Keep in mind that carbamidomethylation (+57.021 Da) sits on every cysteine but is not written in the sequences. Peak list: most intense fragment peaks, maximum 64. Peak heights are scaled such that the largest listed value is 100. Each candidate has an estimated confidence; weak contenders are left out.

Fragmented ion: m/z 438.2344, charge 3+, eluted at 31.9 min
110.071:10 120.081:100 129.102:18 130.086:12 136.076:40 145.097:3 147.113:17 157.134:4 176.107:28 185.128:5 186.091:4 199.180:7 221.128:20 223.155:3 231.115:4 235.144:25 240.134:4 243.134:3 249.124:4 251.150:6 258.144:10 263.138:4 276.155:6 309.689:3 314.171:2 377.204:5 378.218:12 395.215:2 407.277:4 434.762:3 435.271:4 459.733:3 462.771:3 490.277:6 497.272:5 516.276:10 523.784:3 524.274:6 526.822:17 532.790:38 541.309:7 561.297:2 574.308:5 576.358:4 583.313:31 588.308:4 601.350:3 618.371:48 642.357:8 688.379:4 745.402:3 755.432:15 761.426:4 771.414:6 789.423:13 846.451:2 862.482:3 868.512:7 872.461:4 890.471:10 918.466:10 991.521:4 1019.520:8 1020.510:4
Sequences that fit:
#1 FTAARLEFTEK (confidence 99%)
PTMs: none | Elemental formula: C60H93N15O18 | Calculated mass: 1311.6823 Da | Mass error: -0.7 ppm | Matched intensity: 48% | Bond coverage: 7 of 10
Fragment annotation:
mz,ion
120.081,imm(F)
532.790,y(9)++
583.313,y(10)++
221.128,a(2)
129.102,y(1)-H2O
147.113,y(1)
789.423,b(7)
130.086,y(1)-NH3
258.144,y(2)-H2O
1019.520,b(9)-H2O
524.274,y(4)
276.155,y(2)
771.414,b(7)-H2O
574.308,y(10)-H2O++
497.272,y(8)++
377.204,y(3)
761.426,a(7)
249.124,b(2)
1020.510,b(9)-NH3
231.115,b(2)-H2O
523.784,y(9)-H2O++
243.134,int. LE
395.215,b(7)++

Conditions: The sample: run type: standard. Fragmentation type: HCD. The sample consists of synthetic peptides.